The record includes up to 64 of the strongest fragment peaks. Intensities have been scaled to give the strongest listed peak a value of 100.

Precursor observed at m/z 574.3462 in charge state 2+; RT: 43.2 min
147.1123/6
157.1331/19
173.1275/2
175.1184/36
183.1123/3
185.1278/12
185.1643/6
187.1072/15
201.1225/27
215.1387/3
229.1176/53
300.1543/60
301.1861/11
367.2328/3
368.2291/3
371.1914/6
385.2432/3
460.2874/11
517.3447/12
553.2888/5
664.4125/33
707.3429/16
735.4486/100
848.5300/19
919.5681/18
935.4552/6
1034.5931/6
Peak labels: 175.12: y_1, 517.34: y_4, 664.41: y_5, 735.45: y_6, 368.23: y_6^2+, 848.53: y_7, 919.57: y_8, 460.29: y_8^2+, 1034.59: y_9, 229.12: b_2, 300.15: b_3, 201.12: a_2, 157.13: int AI-CO, 185.13: int AI, 215.14: int TI, 371.19: int DAIA
Match: LDAIAFTIKR, confident
PTMs: none
Formula: C53H90N14O14
Backbone bonds with an ion: 7 of 9
Precursor neutral mass: 1146.678 Da

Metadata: Recorded for this sample: organism: Homo sapiens; material: dental calculus (ancient). Protease for the digest: trypsin. MS instrument: Q Exactive HF.